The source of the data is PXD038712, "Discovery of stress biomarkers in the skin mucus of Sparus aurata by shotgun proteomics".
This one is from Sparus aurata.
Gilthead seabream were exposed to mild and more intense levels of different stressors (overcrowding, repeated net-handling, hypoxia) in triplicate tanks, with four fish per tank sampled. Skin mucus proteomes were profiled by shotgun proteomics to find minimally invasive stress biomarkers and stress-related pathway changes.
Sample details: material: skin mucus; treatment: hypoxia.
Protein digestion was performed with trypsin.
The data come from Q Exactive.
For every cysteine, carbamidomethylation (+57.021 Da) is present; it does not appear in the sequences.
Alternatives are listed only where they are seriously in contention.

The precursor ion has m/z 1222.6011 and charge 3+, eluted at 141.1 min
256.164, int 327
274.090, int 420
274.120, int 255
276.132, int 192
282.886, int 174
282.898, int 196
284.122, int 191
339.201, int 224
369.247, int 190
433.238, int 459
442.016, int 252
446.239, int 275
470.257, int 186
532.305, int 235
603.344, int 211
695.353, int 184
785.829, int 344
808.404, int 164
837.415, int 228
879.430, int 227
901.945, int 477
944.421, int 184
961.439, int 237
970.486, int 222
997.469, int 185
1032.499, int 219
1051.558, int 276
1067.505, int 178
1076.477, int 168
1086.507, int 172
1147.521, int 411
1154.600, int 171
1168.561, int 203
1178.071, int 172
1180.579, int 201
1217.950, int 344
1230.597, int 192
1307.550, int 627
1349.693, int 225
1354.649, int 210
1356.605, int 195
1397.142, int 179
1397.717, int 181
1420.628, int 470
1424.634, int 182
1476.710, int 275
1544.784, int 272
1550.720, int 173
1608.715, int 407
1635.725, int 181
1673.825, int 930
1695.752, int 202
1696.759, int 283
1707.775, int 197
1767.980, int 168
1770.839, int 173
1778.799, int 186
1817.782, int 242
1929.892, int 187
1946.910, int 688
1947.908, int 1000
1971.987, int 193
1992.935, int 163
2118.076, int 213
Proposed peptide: LNTEALVLEREEFEPTVFQLCADNDEAVSQAK (high, 90%)
Mods: only the fixed ones | Formula: C158H249N41O57S | Monoisotopic mass: 3664.7567 Da | Share of listed intensity explained: 30% | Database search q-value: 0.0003 | Protein match: Poly [ADP-ribose] polymerase (LOC115581324, A0A671UDR1)
Peaks accounted for: y4 (433.238), y5 (532.305), y6 (603.344), y10 (1076.477), y11 (1147.521), y12 (1307.550), y13 (1420.628), y15 (1695.752), y18 (1992.935), b12 (1397.717), b13 (1544.784), b14 (1673.825), b14 2+ (837.415), b18 (2118.076), y9-NH3 (944.421), y15 isotope (1696.759)